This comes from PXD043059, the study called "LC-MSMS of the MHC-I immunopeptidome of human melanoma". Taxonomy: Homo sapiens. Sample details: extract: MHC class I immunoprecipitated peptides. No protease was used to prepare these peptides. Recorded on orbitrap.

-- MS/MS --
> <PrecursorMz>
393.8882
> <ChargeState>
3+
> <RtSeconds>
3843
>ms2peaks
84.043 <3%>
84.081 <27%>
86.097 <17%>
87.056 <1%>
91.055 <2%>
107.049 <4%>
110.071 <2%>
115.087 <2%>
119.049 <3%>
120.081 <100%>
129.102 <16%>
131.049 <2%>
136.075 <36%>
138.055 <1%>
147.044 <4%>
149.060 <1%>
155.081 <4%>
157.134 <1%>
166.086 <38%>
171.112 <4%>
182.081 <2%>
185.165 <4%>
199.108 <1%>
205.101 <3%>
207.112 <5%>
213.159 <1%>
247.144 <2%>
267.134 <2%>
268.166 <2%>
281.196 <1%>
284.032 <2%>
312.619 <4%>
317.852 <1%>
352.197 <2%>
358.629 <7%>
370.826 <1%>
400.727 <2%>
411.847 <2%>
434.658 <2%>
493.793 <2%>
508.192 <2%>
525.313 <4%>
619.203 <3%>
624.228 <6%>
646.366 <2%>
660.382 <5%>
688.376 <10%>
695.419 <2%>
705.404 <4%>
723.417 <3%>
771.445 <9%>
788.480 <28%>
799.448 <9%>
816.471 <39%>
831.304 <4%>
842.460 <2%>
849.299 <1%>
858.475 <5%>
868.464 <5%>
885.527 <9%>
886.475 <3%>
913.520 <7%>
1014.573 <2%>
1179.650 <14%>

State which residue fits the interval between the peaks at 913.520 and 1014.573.
Subtraction gives 101.053, which matches the residue mass of threonine (T) (101.048).

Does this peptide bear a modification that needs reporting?
Modifications to report: none.

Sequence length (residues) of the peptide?
Residue count: 10.

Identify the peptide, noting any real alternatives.
KYTRPGLPTF
Assignment confidence: 98%

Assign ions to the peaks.
166.086: y1 | 267.134: y2 | 646.366: b5 | 352.197: b6^2+ | 816.471: b7 | 913.520: b8 | 1014.573: b9 | 799.448: b7-NH3 | 788.480: a7 | 885.527: a8 | 1179.650: precursor | 155.081: internal PG | 171.112: internal GL | 199.108: internal PT | 268.166: internal PGL | 84.081: K-NH3 immonium | 86.097: L/I immonium | 120.081: F immonium | 136.075: Y immonium